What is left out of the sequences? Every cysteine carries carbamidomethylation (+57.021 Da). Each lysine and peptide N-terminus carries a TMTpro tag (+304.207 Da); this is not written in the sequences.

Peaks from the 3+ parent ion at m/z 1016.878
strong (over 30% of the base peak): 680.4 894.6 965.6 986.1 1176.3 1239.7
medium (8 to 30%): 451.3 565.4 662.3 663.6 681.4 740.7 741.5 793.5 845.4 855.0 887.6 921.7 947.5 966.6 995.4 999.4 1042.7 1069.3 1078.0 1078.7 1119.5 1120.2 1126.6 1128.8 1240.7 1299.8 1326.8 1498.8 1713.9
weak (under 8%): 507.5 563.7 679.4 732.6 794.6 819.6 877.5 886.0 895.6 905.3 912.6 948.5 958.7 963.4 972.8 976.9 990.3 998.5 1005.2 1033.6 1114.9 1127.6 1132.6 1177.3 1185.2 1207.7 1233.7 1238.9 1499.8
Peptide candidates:
  TQMNSFLLSTASQQEIATLDNK, high
Mods: only the fixed ones; Formula: C119[13C]14H220N30[15N]4O44S; Explained intensity: 74%; Bond coverage: 14 of 21; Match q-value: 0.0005; Precursor neutral mass: 3047.612 Da
Fragment matches: y1 at 451.3; y2 at 565.4; y3-H2O at 662.3; y3 at 680.4; y3 isotope at 681.4; y10++ at 732.6; y4 at 793.5; y4 isotope at 794.6; y5-NH3 at 877.5; y5 at 894.6; y5 isotope at 895.6; b14-H2O++ at 912.6; b14++ at 921.7; y6-H2O at 947.5; y6 at 965.6; y6 isotope at 966.6; b15++ at 986.1; b16-H2O++ at 1033.6; b16++ at 1042.7; b17-H2O++ at 1069.3; b17++ at 1078.0; y7 at 1078.7; b7 at 1126.6; b7 isotope at 1127.6; b18++ at 1128.8; b19-H2O++ at 1176.3; b19++ at 1185.2; y8 at 1207.7; b20-H2O++ at 1233.7; b8 at 1239.7; b8 isotope at 1240.7; b21++ at 1299.8; b9 at 1326.8; b11 at 1498.8; b11 isotope at 1499.8; b13 at 1713.9

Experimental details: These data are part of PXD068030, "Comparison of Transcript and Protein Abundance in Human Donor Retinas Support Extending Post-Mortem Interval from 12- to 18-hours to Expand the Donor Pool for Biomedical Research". Material from Homo sapiens was analysed. Experimental condition: material: retina (macular punch inferior to fovea); mixed in multiplex: post-mortem interval 12 h and 18 h, 7 donors; fraction: high pH fraction 30% acetonitrile. Protease: trypsin. Acquisition: CID on Orbitrap Eclipse. Fragments were measured at unit resolution, so match them within 0.5 m/z.